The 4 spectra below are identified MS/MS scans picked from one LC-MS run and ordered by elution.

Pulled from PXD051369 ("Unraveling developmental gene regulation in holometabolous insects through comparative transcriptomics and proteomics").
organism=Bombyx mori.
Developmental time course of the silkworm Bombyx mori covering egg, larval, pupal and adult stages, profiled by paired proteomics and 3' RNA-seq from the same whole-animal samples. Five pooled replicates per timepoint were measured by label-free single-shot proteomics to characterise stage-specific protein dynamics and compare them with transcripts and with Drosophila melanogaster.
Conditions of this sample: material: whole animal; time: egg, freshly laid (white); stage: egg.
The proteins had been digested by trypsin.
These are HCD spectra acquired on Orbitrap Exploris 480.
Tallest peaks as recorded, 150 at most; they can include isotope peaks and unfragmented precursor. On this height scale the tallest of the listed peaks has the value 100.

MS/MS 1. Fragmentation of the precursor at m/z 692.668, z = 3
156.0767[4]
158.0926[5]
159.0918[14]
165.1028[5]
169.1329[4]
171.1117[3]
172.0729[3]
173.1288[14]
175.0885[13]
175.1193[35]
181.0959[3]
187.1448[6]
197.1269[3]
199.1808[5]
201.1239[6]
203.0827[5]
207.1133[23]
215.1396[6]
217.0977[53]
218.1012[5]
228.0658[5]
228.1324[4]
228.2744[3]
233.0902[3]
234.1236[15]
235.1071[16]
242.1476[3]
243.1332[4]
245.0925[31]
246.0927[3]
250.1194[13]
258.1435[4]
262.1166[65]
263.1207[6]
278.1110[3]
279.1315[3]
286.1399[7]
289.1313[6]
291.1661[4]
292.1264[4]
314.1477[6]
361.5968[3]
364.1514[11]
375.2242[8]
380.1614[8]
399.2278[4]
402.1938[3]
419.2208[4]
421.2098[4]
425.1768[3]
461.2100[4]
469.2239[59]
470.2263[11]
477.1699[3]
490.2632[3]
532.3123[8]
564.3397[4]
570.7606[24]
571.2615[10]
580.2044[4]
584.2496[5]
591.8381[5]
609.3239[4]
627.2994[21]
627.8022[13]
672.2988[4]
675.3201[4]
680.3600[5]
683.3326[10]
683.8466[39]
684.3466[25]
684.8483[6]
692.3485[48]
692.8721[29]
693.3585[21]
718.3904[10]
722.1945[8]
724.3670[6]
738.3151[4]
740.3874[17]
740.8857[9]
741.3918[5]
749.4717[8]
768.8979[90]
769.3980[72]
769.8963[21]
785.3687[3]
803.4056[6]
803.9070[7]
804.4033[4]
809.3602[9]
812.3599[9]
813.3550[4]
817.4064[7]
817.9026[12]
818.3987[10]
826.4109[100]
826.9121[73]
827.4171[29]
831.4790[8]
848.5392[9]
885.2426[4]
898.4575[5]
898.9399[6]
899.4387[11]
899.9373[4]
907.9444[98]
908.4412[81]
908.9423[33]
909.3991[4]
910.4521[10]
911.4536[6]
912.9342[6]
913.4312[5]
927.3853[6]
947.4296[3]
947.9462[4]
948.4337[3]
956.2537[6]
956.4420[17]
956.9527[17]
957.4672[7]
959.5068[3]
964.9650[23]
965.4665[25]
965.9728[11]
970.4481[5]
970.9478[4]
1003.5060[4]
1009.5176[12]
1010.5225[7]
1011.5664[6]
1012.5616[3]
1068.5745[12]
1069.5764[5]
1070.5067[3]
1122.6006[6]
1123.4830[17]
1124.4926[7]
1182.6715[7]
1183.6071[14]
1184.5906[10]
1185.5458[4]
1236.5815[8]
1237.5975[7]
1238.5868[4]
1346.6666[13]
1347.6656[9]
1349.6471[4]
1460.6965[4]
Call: FNYN[+0.9840]GLLIGRDEVDYMR
How sure: 0.99
Intensity explained: 61%
Explained peaks: y14 2+ = 826.41, y15 2+ = 907.94, y13 2+ = 768.90, y15 2+ isotope = 908.44, y14 2+ isotope = 826.91, y13 2+ isotope = 769.40, b2 = 262.12, y3 = 469.22, y11 2+ = 683.85, y1 = 175.12, y15 2+ 2nd isotope = 908.94, b2-NH3 = 245.09, y14 2+ 2nd isotope = 827.42, y11 2+ isotope = 684.35, y16 2+ isotope = 965.47, y9 2+ = 570.76, y16 2+ = 964.97, y10 2+ = 627.30, y13 2+ 2nd isotope = 769.90, y12 2+ = 740.39, y9-NH3 = 1123.48, y16-NH3 2+ = 956.44, a2 = 234.12, y10 2+ isotope = 627.80, y14-NH3 2+ = 817.90, y15-H2O 2+ isotope = 899.44, y3 isotope = 470.23, y16 2+ 2nd isotope = 965.97, y9 2+ isotope = 571.26, y14-NH3 2+ isotope = 818.40, y12 2+ isotope = 740.89, y6 = 812.36, y10-NH3 = 1236.58, y9-NH3 isotope = 1124.49, N[+0.9840]GL internal = 286.14, y14-H2O 2+ = 817.41, b2 isotope = 263.12, y15-H2O 2+ = 898.94, y7 = 927.39, y11 2+ 2nd isotope = 684.85, y2-NH3 = 289.13, y1-NH3 = 158.09, y4 = 584.25, y12 2+ 2nd isotope = 741.39, y15-H2O 2+ 2nd isotope = 899.94, N[+0.9840]GLL internal = 399.23, y11-NH3 = 1349.65, b5-NH3 = 580.20, GL internal = 171.11

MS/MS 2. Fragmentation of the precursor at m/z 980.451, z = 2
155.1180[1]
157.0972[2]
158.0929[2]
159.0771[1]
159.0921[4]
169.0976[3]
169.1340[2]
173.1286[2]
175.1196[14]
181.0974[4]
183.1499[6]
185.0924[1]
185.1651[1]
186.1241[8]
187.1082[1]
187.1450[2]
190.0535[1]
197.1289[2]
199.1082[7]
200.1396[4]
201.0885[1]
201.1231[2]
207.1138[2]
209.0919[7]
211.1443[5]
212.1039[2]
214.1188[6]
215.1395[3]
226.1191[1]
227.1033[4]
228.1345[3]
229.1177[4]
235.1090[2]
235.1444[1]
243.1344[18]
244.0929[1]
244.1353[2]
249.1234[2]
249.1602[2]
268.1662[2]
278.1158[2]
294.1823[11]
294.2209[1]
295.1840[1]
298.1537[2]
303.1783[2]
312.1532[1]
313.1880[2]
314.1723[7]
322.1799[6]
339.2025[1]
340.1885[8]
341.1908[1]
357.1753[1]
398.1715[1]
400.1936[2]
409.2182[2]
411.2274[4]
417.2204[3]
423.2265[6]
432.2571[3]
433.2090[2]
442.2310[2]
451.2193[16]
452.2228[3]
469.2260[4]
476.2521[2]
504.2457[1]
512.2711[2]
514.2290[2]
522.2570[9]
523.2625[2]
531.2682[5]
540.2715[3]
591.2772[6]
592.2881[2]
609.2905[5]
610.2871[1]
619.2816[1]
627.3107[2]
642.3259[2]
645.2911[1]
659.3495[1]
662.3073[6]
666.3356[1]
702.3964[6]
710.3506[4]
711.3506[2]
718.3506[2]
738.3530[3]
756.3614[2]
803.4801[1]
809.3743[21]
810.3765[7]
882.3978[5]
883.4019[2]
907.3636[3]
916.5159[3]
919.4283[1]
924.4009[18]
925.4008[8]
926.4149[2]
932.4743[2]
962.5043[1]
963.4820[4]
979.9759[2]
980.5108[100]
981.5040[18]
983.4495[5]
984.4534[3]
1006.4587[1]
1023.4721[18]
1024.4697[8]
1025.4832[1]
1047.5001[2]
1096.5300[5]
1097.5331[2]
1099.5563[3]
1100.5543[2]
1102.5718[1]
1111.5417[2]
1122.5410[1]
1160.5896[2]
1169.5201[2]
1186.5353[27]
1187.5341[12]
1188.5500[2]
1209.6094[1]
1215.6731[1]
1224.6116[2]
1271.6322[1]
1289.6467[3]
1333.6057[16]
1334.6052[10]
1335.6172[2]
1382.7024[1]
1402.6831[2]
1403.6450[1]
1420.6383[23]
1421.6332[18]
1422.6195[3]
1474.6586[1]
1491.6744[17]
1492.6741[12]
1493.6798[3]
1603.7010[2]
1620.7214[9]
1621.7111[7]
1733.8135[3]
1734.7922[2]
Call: EPLEASFYVDFMNNQR
How sure: 0.99
Intensity explained: 55%
Explained peaks: y9 = 1186.54, y11 = 1420.64, y6 = 809.37, y7 = 924.40, y8 = 1023.47, LE internal = 243.13, y11 isotope = 1421.63, y12 = 1491.67, b4-H2O = 451.22, y10 = 1333.61, y1 = 175.12, y9 isotope = 1187.53, y12 isotope = 1492.67, y10 isotope = 1334.61, y13 = 1620.72, b5-H2O = 522.26, y8 isotope = 1024.47, y7 isotope = 925.40, b3 = 340.19, a2 = 199.11, LEA internal = 314.17, b2-H2O = 209.09, y6 isotope = 810.38, y13 isotope = 1621.71, y5 = 662.31, b3-H2O = 322.18, PL-CO internal = 183.15, PL internal = 211.14, y4 = 531.27, b6-H2O = 609.29, b2 = 227.10, b4 = 469.23, PLEA internal = 411.23, LE-CO internal = 215.14, b4-H2O isotope = 452.22, y14 = 1733.81, b5 = 540.27, y12 2nd isotope = 1493.68, y3 = 417.22, y2 = 303.18, SF internal = 235.11, LE internal isotope = 244.14, b7-H2O = 756.36, y10 2nd isotope = 1335.62, y3-NH3 = 400.19, SF-CO internal = 207.11, y13-NH3 = 1603.70, b5-H2O isotope = 523.26, y9-NH3 = 1169.52, y1-NH3 = 158.09, a5 = 512.27, y12-NH3 = 1474.66, AS internal = 159.08, EA internal = 201.09, SFY internal = 398.17, b3 isotope = 341.19, b8-H2O = 919.43

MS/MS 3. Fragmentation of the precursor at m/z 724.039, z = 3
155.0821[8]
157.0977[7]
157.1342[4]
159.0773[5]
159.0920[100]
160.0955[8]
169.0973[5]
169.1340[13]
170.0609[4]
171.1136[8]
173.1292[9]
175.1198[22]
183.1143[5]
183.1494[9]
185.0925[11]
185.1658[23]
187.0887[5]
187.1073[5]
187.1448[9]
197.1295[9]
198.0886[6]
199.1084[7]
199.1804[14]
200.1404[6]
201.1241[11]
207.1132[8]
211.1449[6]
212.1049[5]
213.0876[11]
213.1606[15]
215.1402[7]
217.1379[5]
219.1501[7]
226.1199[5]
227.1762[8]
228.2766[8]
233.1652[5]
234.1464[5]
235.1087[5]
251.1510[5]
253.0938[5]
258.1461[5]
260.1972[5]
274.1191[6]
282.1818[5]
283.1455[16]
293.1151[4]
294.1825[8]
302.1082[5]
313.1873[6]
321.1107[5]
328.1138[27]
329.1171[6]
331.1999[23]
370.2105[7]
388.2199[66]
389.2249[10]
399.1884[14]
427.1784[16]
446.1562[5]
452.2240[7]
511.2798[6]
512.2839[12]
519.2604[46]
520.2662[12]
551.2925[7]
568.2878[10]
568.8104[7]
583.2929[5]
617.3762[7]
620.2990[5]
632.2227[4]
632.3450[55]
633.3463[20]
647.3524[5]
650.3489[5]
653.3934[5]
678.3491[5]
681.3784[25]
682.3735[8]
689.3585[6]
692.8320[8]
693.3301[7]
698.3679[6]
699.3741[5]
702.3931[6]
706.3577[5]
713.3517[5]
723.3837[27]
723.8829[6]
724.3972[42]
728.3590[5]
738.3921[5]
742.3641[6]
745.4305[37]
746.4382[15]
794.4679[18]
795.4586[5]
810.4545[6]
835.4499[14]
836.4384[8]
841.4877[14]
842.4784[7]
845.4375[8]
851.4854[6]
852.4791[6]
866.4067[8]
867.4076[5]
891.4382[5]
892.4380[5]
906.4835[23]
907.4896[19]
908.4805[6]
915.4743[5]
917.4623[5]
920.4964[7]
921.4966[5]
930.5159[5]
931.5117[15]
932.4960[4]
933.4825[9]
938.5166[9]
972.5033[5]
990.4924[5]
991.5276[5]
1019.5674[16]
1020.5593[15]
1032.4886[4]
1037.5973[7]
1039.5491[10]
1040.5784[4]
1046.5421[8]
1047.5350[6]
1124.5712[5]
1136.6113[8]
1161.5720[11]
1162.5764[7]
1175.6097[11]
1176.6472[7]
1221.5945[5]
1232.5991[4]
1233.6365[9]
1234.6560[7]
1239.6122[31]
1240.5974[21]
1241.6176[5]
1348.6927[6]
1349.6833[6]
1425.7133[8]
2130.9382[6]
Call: LLM[+15.9949]HGLLGSADDWLLMGPSK
How sure: 0.85
Lower-ranked matches: LLMH[+15.9949]GLLGSADDWLLMGPSK 0.15
Intensity explained: 44%
Explained peaks for the leading candidate: imm(W) = 159.09, y4 = 388.22, y6 = 632.35, y5 = 519.26, y7 = 745.43, b12 = 1239.61, b6 = 681.38, y3 = 331.20, y6 isotope = 633.35, b7 = 794.47, y7 isotope = 746.44, y8 = 931.51, a2 = 199.18, y5 isotope = 520.27, PS internal = 185.09, y10 = 1161.57, b12-CH4SO = 1175.61, b5 = 568.29, y4 isotope = 389.22, b9 = 938.52, GP internal = 155.08, y9 = 1046.54, imm(W) isotope = 160.10, GL internal = 171.11, b2 = 227.18, b13 = 1425.71, y10 isotope = 1162.58, b6-CH4SO = 617.38, b9-H2O = 920.50, y3-H2O 2+ = 157.10, y4-H2O = 370.21, y3-H2O = 313.19, b4 = 511.28, b8 = 851.49, y2 = 234.15, b12 2+ = 620.30, b13 2+ = 713.35, b10-H2O = 991.53, b11 = 1124.57, LGS internal = 258.15, SA internal = 159.08, b12-H2O = 1221.59, b9-H2O isotope = 921.50, y11 = 1232.60

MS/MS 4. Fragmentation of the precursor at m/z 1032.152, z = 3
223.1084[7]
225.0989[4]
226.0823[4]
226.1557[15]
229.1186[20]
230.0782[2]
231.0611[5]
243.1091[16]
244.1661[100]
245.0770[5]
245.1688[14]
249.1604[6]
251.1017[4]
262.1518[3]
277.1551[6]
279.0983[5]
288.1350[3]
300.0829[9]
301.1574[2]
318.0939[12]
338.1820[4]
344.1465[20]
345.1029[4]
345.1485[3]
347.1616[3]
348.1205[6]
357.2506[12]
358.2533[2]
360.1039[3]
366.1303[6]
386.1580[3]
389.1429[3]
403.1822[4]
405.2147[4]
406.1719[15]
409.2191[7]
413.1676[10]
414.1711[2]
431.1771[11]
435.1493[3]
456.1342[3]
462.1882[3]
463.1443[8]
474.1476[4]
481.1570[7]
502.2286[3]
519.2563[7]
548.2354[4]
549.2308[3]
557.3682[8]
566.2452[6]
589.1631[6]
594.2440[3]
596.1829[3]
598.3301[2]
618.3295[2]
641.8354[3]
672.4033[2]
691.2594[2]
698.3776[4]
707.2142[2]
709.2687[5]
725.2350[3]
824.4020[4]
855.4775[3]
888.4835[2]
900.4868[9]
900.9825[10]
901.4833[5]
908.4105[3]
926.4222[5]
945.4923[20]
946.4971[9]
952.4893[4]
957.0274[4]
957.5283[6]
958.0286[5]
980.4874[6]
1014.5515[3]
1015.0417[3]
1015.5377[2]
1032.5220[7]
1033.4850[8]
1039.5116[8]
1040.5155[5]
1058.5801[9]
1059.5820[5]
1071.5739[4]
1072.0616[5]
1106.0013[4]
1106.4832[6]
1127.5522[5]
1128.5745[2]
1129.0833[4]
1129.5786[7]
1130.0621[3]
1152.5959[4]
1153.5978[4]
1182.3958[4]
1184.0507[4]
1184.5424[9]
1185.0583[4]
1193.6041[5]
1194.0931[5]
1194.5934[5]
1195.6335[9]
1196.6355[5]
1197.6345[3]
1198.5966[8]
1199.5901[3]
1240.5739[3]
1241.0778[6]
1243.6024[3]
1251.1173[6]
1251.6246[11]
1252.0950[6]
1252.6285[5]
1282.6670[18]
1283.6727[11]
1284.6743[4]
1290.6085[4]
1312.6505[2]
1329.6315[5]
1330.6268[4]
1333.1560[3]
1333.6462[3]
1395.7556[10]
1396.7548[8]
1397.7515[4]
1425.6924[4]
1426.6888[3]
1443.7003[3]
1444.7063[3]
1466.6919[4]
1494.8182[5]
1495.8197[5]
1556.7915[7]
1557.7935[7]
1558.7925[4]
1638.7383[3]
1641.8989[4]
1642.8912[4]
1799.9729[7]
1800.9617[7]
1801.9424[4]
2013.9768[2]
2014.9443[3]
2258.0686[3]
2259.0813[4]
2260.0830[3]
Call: IDDSYDEDNDIGTFVISHIGSEDSLLPK
How sure: 0.99
Intensity explained: 62%
Explained peaks: y2 = 244.17, y9 = 945.49, b3 = 344.15, b2 = 229.12, y12 = 1282.67, y2-H2O = 226.16, y2 isotope = 245.17, DDS internal = 318.09, y3 = 357.25, b4 = 431.18, y12 isotope = 1283.67, y23 2+ isotope = 1251.62, b4-H2O = 413.17, y17 2+ isotope = 900.98, y13 = 1395.76, y9 isotope = 946.50, DDS-H2O internal = 300.08, y17 2+ = 900.49, y11 = 1195.63, y10 = 1058.58, y13 isotope = 1396.75, y5 = 557.37, SY-CO internal = 223.11, y17 = 1799.97, y21 2+ isotope = 1129.58, y17 isotope = 1800.96, DDSY internal = 481.16, a5 = 566.25, DSY internal = 366.13, y18 2+ isotope = 957.53, y23 2+ = 1251.12, DSY-H2O internal = 348.12, DD internal = 231.06, y11 isotope = 1196.64, y14 = 1494.82, DE internal = 245.08, y10 isotope = 1059.58, b6 = 709.27, YD internal = 279.10, y14 isotope = 1495.82, y17 2+ 2nd isotope = 901.48, y22 2+ = 1193.60, y18 2+ 2nd isotope = 958.03, y12 2nd isotope = 1284.67, y13 2+ = 698.38, y18 2+ = 957.03, GTFV internal = 405.21, DND internal = 345.10, SY internal = 251.10, b10 = 1182.40, y21 2+ = 1129.08, DEDN internal = 474.15, y20 2+ = 1071.57, SH internal = 225.10, a4 = 403.18, ISH internal = 338.18, y13 2nd isotope = 1397.75, y15 = 1641.90, y15 isotope = 1642.89, y12 2+ = 641.84, y11 2nd isotope = 1197.63, b5 = 594.24, b3 isotope = 345.15, y19 2+ = 1014.55, DED internal = 360.10, y3 isotope = 358.25, y6 = 672.40, DN internal = 230.08, y8 = 888.48, b6-H2O = 691.26, y11 2+ = 598.33, b4-H2O isotope = 414.17